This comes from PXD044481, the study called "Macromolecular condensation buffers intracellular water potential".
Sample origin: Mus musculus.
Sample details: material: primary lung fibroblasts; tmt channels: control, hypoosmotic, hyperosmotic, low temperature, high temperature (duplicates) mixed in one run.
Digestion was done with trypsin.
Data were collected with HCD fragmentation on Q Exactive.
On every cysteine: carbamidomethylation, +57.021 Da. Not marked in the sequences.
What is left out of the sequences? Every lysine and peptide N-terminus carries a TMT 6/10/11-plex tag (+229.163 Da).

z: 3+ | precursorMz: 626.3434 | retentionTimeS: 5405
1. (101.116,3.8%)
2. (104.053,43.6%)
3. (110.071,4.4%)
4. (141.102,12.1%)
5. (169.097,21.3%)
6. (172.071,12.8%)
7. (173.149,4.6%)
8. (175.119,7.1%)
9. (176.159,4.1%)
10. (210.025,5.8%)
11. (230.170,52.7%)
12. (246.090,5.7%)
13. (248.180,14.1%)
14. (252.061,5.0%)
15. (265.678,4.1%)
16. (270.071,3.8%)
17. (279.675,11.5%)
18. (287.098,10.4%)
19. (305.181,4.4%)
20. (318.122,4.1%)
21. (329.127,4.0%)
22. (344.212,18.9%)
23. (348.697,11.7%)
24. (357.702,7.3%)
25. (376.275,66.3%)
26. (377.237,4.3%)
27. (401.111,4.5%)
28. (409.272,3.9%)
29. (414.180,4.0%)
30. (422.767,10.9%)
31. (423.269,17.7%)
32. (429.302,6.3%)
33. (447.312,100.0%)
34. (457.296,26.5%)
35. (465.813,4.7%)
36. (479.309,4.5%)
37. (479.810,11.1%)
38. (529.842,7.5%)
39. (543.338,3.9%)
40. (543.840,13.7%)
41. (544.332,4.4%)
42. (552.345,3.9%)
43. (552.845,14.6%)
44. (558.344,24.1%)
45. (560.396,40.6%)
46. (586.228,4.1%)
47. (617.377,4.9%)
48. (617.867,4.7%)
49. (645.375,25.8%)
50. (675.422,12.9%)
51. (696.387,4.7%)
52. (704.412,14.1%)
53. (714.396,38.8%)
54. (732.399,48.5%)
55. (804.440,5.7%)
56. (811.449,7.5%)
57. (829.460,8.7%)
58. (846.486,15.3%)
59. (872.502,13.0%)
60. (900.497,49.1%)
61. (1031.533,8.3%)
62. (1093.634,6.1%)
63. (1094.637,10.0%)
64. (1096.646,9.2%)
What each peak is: 104.053 is Imm-M; 141.102 is internal-PA-CO; 169.097 is internal-PA; 172.071 is internal-NG; 230.170 is intact tag; 246.090 is internal-MN; 287.098 is internal-NGD; 344.212 is b1; 376.275 is y1; 414.180 is internal-PAMN; 429.302 is a2; 447.312 is y2; 457.296 is b2; 558.344 is b3; 560.396 is y3; 586.228 is internal-PAMNGD; 617.377 is a4; 645.375 is b4; 675.422 is y4; 714.396 is b5-H2O; 811.449 is b6-H2O; 829.460 is b6; 846.486 is y6; 872.502 is a7; 900.497 is b7; 1031.533 is b8
Assignment: NLTSSPAMNGDLAK [0.99]
PTMs: only the fixed ones; Share of listed intensity explained: 67%; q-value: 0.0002; Protein: 182 kDa tankyrase-1-binding protein (Tnks1bp1, P58871); Position in protein: 243-256; Taxon: Mus musculus; Order not shown by the fragments: S5-P6, N9-G10